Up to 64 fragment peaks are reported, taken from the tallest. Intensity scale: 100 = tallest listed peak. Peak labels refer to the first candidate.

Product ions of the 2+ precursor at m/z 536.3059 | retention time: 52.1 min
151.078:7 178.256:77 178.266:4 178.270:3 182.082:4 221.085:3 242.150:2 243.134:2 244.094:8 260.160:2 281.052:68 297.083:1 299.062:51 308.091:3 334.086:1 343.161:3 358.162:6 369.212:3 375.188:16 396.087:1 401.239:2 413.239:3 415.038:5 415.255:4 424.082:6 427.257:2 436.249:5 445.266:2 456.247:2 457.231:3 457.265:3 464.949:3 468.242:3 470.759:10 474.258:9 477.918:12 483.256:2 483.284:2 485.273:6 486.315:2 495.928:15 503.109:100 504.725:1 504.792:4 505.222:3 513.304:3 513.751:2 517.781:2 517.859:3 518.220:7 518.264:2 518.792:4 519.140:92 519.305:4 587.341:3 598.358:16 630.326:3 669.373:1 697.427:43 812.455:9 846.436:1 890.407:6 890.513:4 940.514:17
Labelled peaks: {"y2": 260.160, "y3": 375.188, "y4": 474.258, "y5": 587.341, "b4": 485.273, "b5": 598.358, "b6": 697.427, "b7": 812.455, "b8": 940.514, "b8²⁺": 470.759, "y2-H2O": 242.150, "y2-NH3": 243.134, "y3-NH3": 358.162, "y4-H2O": 456.247, "y4-NH3": 457.231, "b4-NH3": 468.242, "int VDQ": 343.161}
Possible peptides:
  KLNEIVDQI [near certain, 99%]
Chemical formula: C47H82N12O16; Monoisotopic mass: 1070.5972 Da; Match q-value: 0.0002; Species: Homo sapiens; Order not shown by the fragments: K1-E4

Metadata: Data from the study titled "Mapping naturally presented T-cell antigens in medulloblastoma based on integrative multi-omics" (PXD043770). Organism of origin: Homo sapiens. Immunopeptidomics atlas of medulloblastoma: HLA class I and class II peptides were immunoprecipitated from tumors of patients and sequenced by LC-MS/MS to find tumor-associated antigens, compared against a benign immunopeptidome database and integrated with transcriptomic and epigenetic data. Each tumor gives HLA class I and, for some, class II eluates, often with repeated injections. Tissue lysed in CHAPS buffer; HLA-I (W6/32) and HLA-II (Tü39/L243) immunoaffinity purification, TFA elution, ultrafiltration; some ZipTip C18 desalted, others direct injection; label-free DDA on Orbitrap Fusion Lumos. Sample details: material: brain tumor tissue; clinical group: medulloblastoma; extract: HLA class I immunoprecipitation (W6/32). The peptides were not produced by a protease digestion step. The instrument was Orbitrap Fusion Lumos, and the fragmentation method was CID.